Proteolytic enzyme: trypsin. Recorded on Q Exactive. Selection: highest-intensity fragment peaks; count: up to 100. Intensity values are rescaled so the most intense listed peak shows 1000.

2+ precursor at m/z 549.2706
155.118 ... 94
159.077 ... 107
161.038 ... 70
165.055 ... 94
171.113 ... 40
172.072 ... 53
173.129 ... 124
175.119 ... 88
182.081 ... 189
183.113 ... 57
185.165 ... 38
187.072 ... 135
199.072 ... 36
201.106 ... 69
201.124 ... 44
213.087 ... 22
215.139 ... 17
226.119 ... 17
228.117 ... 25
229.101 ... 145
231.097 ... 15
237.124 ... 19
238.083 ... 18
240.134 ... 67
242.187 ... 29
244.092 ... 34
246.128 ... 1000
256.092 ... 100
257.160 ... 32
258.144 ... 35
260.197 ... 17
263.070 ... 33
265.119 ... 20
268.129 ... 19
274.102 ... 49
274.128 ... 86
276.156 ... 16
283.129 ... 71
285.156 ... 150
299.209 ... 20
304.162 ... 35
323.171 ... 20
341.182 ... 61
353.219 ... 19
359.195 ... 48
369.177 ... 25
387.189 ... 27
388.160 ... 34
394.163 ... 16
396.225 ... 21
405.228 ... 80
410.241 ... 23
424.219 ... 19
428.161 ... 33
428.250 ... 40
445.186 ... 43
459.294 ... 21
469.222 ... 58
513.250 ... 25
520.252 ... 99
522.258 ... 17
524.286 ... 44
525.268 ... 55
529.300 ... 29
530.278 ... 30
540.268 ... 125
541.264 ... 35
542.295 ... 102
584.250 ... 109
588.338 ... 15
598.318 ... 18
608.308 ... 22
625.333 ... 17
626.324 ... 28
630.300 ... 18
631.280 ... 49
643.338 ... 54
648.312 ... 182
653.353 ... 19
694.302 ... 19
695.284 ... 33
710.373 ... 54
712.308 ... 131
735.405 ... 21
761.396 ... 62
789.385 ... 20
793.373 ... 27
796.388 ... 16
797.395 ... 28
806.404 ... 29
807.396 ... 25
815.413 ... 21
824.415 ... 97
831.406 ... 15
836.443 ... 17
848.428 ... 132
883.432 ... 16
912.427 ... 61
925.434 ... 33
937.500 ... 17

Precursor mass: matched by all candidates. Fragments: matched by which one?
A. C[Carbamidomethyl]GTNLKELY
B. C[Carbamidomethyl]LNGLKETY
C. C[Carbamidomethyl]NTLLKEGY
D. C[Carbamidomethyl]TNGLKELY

B = C[Carbamidomethyl]LNGLKETY. Ion types: b and y; matched: 2 for A, 9 for B, 2 for C and 3 for D.

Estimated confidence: 99%
Labelled peaks:
182.08	y1
283.13	y2
540.27	y4
653.35	y5
710.37	y6
824.42	y7
937.50	y8
445.19	b4
815.41	b7
265.12	y2-H2O
394.16	y3-H2O
522.26	y4-H2O
806.40	y7-H2O
807.40	y7-NH3
428.16	b4-NH3
797.40	b7-H2O
246.13	a2
285.16	LNG internal
299.21	GLK internal
341.18	KET-H2O internal
359.20	KET internal
428.25	GLKE internal